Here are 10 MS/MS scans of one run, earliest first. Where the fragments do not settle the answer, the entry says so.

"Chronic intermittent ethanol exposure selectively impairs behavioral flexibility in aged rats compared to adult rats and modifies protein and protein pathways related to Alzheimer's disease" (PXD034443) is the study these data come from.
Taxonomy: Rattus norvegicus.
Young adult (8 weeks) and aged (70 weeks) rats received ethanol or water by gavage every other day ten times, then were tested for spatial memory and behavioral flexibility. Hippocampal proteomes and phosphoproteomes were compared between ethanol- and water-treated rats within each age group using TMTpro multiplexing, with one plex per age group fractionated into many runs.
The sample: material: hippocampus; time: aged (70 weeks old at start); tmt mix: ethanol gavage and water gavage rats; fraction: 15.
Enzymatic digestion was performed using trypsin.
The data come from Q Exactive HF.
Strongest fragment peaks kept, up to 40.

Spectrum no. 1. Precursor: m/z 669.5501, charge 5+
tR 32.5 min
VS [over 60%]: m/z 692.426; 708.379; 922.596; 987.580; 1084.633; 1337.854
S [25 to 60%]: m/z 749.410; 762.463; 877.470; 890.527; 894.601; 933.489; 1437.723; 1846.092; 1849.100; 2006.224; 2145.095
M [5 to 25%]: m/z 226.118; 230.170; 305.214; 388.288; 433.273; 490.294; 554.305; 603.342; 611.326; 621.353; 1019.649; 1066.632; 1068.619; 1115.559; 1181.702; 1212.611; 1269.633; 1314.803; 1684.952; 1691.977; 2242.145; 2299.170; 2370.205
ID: [TMTpro]-QTSQQPAGPPAQQ[Deamidated]RPPPQGGPPQPGPGPQR
P(correct): 0.30
Other possibilities: [TMTpro]-QTSQQPAGPPAQ[Deamidated]QRPPPQGGPPQPGPGPQR (confidence 0.30); [TMTpro]-QTSQQPAGPPAQQRPPPQ[Deamidated]GGPPQPGPGPQR (confidence 0.25); anything else (confidence 0.15)
Annotation (best match): 226.118 = int PAG; 305.214 = tag ion; 433.273 = b1; 554.305 = y5; 603.342 = b3-H2O; 611.326 = y6; 621.353 = b3; 708.379 = y7; 749.410 = b4; 877.470 = b5; 933.489 = y9; 2145.095 = y21; 2242.145 = y22; 2299.170 = y23; 2370.205 = y24

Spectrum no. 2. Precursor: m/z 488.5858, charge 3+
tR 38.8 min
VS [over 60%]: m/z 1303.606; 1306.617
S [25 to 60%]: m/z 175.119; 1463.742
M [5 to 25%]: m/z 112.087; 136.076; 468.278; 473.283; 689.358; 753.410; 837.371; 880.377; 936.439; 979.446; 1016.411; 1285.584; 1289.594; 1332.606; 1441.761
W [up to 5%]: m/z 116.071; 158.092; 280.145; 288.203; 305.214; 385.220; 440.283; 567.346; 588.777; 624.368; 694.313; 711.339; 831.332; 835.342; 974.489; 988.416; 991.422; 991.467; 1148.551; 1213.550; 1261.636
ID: [TMTpro]-YVGESEANIR with a sodium ion in place of a proton (+21.982 Da) (unlocalised)
P(correct): 0.90
Annotation: 112.087 = immonium R-NH3; 136.076 = immonium Y; 158.092 = y1-NH3; 175.119 = y1; 288.203 = y2; 305.214 = tag ion; 385.220 = y3-NH3; 440.283 = a1; 468.278 = b1; 473.283 = y4; 567.346 = b2; 624.368 = b3; 689.358 = y6; 880.377 = y8-NH3; 979.446 = y9-NH3; 991.467 = b6; 1463.742 = precursor

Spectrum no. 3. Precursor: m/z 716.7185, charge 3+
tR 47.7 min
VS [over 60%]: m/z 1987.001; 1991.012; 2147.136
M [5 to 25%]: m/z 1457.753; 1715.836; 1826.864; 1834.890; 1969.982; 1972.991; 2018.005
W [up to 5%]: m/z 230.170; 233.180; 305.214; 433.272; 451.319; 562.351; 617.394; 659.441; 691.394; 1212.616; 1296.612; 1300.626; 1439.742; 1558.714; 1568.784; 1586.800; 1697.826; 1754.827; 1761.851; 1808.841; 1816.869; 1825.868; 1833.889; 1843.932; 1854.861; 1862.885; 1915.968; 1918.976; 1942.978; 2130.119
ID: [TMTpro]-GTVEGSVQQVQEEK[TMTpro], carrying a sodium ion in place of a proton (+21.982 Da) at an undetermined site
P(correct): 0.30
Other possibilities: anything else (confidence 0.70)
Annotation: 305.214 = tag ion; 451.319 = y1; 562.351 = b3; 691.394 = b4; 1439.742 = y10-H2O; 1457.753 = y10; 1568.784 = b12; 1586.800 = y11; 1697.826 = b13

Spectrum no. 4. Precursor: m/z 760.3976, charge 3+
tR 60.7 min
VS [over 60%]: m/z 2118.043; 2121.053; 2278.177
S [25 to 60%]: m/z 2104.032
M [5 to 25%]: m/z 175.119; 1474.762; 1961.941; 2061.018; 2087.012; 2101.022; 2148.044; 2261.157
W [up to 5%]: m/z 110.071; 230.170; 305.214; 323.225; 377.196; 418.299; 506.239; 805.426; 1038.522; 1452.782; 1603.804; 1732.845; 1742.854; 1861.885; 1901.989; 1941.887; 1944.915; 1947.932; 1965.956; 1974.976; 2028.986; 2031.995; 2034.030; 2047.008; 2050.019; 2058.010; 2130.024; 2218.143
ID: [TMTpro]-LEEEGQSLK[TMTpro]EEMAR + a sodium ion in place of a proton (+21.982 Da) (site open)
P(correct): 0.40
Other possibilities: anything else (confidence 0.60)
Annotation: 175.119 = y1; 305.214 = tag ion; 377.196 = y3; 418.299 = b1; 506.239 = y4; 1452.782 = y10; 1603.804 = y11; 1732.845 = y12; 1861.885 = y13; 2034.030 = b12

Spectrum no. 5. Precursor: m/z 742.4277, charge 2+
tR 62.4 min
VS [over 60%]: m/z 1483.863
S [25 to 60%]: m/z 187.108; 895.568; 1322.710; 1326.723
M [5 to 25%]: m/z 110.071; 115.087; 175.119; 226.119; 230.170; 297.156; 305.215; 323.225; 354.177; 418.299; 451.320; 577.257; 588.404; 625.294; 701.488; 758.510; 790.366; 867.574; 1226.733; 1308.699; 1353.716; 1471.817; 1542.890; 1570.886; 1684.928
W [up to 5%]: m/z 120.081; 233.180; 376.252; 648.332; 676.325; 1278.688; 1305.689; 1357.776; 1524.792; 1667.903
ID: [TMTpro]-GAILTTM[Dioxidation]LATR
P(correct): 0.35
Other possibilities: anything else (confidence 0.65)
Annotation: 175.119 = y1; 305.215 = tag ion; 354.177 = y6-NH3++

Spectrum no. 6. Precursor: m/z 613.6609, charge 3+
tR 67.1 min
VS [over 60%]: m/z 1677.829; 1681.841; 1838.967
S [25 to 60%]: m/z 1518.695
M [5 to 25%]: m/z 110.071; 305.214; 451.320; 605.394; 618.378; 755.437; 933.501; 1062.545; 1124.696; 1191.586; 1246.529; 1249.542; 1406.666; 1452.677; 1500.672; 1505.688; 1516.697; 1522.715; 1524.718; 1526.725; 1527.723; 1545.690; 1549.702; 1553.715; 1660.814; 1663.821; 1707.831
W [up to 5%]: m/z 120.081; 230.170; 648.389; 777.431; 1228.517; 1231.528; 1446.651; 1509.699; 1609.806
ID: no peptide assigned

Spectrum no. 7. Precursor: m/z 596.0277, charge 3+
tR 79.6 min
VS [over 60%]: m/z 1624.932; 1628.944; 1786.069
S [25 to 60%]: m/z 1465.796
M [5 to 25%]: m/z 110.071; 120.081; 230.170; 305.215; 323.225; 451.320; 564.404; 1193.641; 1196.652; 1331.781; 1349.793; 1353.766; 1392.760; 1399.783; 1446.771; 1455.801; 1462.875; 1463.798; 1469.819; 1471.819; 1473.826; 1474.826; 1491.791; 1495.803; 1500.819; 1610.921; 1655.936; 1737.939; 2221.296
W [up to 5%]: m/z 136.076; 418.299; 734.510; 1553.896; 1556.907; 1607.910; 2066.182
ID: [TMTpro]-QGLLGINIAEK[TMTpro] plus a sodium ion in place of a proton (+21.982 Da), site not determined
P(correct): 0.25
Other possibilities: [TMTpro]-GAGGPRGPRGPAK[TMTpro] (confidence 0.25); anything else (confidence 0.50)
Annotation (best match): 305.215 = tag ion; 451.320 = y1; 1786.069 = precursor

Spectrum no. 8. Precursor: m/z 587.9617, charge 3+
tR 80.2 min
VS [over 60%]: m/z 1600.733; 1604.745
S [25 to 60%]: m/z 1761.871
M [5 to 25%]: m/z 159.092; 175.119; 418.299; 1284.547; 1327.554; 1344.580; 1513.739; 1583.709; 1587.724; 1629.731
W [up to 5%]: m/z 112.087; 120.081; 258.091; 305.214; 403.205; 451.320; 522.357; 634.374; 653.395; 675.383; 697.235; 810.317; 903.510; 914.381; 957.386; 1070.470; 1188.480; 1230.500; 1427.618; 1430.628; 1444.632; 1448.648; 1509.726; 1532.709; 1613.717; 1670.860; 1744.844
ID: [TMTpro]-LPC[Carbamidomethyl]IFIC[Carbamidomethyl]ENNR with a sodium ion in place of a proton (+21.982 Da); the site is not settled
P(correct): 0.40
Other possibilities: anything else (confidence 0.60)
Annotation: 112.087 = immonium R-NH3; 120.081 = immonium F; 175.119 = y1; 305.214 = tag ion; 403.205 = y3; 418.299 = b1; 675.383 = b3; 697.235 = y5-NH3; 810.317 = y6-NH3; 957.386 = y7-NH3; 1070.470 = y8-NH3; 1230.500 = y9-NH3; 1327.554 = y10-NH3; 1344.580 = y10; 1761.871 = precursor

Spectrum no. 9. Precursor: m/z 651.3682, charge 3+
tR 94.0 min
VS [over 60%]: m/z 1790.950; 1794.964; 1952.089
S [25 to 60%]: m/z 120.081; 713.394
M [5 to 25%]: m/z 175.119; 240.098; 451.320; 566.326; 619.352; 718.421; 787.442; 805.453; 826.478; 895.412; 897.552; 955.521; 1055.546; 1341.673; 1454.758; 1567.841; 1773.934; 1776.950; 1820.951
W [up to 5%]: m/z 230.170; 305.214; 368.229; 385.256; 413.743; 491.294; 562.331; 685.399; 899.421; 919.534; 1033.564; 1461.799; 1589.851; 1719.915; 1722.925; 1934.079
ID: [TMTpro]-WAGVSLDQSALLPLR with a sodium ion in place of a proton (+21.982 Da); the site is not settled
P(correct): 0.90
Annotation: 175.119 = y1; 305.214 = tag ion; 368.229 = y3-NH3; 385.256 = y3; 491.294 = b1; 562.331 = b2; 619.352 = b3; 718.421 = b4; 787.442 = b5-H2O; 805.453 = b5; 897.552 = y8; 1055.546 = b7; 1341.673 = b10; 1454.758 = b11; 1461.799 = y14; 1567.841 = b12; 1952.089 = precursor

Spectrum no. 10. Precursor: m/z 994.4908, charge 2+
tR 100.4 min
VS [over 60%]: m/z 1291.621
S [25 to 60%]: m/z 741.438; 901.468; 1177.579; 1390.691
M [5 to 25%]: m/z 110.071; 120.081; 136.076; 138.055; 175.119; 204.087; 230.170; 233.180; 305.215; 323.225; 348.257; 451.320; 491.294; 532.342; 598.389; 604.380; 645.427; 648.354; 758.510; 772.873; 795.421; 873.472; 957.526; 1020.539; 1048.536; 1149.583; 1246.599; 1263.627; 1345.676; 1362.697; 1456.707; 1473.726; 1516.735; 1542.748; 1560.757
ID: [TMTpro]-WIHC[Carbamidomethyl]FENVTSIMF
P(correct): 0.99
Termini: one end was not made by the enzyme | Residues the ladder does not order: T9-F13
Annotation: 110.071 = immonium H; 120.081 = immonium F; 305.215 = tag ion; 491.294 = b1; 604.380 = b2; 741.438 = b3; 873.472 = a4; 901.468 = b4; 1020.539 = a5; 1048.536 = b5; 1149.583 = a6; 1177.579 = b6; 1263.627 = a7; 1291.621 = b7; 1362.697 = a8; 1390.691 = b8; 1473.726 = b9-H2O; 1560.757 = b10-H2O